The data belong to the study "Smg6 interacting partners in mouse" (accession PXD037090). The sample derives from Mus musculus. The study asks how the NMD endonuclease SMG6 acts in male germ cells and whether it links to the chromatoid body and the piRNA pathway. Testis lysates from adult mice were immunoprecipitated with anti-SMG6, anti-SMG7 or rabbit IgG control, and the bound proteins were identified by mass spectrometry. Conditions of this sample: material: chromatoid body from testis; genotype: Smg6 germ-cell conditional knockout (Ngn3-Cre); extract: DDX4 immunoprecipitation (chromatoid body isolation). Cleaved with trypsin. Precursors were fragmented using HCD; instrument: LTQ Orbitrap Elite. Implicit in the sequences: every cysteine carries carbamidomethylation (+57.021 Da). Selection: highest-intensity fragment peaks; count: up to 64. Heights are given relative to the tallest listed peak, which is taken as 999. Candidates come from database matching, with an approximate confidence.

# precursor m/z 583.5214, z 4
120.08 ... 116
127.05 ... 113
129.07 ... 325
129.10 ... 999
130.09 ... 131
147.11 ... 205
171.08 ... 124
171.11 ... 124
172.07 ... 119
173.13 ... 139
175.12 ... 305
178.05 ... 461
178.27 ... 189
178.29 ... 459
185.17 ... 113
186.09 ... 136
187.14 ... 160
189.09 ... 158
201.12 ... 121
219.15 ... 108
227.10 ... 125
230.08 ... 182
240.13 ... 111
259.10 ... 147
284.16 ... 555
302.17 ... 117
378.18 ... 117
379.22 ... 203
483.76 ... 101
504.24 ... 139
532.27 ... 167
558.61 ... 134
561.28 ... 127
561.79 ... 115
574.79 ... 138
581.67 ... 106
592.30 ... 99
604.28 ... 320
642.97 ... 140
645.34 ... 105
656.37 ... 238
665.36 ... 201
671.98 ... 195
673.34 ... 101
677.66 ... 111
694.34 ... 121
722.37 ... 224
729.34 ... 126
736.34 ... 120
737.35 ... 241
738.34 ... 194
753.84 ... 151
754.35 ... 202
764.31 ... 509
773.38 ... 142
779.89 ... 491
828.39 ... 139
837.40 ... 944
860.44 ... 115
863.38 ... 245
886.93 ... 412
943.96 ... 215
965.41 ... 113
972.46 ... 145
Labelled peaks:
- 147.11: y1
- 656.37: y7
- 722.37: y13 2+
- 779.89: y14 2+
- 837.40: y15 2+
- 558.61: y15 3+
- 886.93: y16 2+
- 943.96: y17 2+
- 972.46: y18 2+
- 677.66: y19 3+
- 129.07: b2
- 186.09: b3
- 129.10: y1-H2O
- 130.09: y1-NH3
- 828.39: y15-H2O 2+
- 230.08: internal-GGD
- 259.10: internal-SGN
Best candidate: AGGDSGNVDDDCERVKGPAGNLK
Match confidence: 99%
PTMs: only the fixed ones; Precursor mass error: +0.3 ppm; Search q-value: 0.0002; Species: Mus musculus